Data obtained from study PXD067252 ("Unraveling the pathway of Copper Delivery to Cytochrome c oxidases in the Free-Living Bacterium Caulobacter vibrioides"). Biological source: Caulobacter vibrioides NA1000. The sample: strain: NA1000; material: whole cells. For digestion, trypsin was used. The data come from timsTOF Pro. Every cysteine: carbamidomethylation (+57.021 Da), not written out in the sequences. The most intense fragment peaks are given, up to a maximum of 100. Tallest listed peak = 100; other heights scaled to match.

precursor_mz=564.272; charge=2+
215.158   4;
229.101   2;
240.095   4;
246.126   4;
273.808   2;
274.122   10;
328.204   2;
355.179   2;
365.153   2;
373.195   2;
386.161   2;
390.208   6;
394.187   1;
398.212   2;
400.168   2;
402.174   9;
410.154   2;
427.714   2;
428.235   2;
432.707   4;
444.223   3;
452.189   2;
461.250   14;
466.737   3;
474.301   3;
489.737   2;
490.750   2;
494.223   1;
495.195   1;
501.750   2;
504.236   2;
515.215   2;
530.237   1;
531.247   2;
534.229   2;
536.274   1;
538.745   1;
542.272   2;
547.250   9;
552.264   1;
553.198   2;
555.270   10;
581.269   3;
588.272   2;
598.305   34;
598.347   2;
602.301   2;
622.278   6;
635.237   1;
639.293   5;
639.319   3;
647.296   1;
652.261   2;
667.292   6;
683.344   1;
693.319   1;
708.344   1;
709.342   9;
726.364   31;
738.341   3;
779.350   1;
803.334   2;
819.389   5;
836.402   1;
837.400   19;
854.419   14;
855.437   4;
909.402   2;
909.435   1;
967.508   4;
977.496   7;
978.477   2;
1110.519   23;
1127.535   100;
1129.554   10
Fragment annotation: parent+ = 1127.54, y5+ = 598.31, y6+ = 726.36, y7-NH3+ = 837.40, y7+ = 854.42, y4+ = 461.25, parent-H2O++ = 555.27, b2+ = 274.12, y6-NH3+ = 709.34, b3+ = 402.17, b5+ = 667.29, y3+ = 390.21, y8+ = 967.51, a2+ = 246.13, y4-NH3+ = 444.22, y5-NH3+ = 581.27, b6+ = 738.34, y6-NH3++ = 355.18, y7++ = 427.71, b4+ = 530.24, y6-H2O+ = 708.34, y7-H2O+ = 836.40
Rank 1: CLQQHANTR (99%)
Molecular formula: C44H74N18O15S
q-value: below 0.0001
Measured neutral mass: 1126.529 Da
Residues the ladder does not order: N7-R9